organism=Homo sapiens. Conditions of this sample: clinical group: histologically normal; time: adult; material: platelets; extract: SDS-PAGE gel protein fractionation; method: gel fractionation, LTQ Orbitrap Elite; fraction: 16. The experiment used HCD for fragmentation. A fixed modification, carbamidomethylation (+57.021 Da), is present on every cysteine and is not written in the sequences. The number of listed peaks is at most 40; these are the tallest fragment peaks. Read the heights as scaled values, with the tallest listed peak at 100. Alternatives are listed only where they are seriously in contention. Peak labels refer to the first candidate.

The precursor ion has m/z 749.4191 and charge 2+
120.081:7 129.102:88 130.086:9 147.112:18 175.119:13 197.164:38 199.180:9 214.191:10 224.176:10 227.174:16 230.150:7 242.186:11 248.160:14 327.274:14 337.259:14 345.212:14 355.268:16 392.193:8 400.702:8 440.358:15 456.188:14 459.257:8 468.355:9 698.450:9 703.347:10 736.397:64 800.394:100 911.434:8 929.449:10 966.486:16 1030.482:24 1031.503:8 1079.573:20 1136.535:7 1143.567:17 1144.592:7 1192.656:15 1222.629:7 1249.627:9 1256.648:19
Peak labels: 147.112 is y1 | 248.160 is y2 | 345.212 is y3 | 459.257 is y4 | 703.347 is y6 | 800.394 is y7 | 400.702 is y7^2 | 929.449 is y8 | 1030.482 is y9 | 1143.567 is y10 | 1256.648 is y11 | 242.186 is b2 | 355.268 is b3 | 468.355 is b4 | 698.450 is b6 | 129.102 is y1-18 | 130.086 is y1-17 | 230.150 is y2-18 | 736.397 is y7-64 | 392.193 is y7-17^2 | 911.434 is y8-18 | 966.486 is y9-64 | 1079.573 is y10-64 | 1192.656 is y11-64 | 224.176 is b2-18 | 337.259 is b3-18 | 214.191 is a2 | 327.274 is a3 | 440.358 is a4 | 199.180 is internal IL-28 | 227.174 is internal IL | 456.188 is internal PPM(ox)N
Best match: KILLTEPPM(ox)NPTK
Confidence in the match: 99%
Elemental formula: C67H116N16O20S | Theoretical neutral mass: 1496.8273 Da | Bond coverage: 10 of 12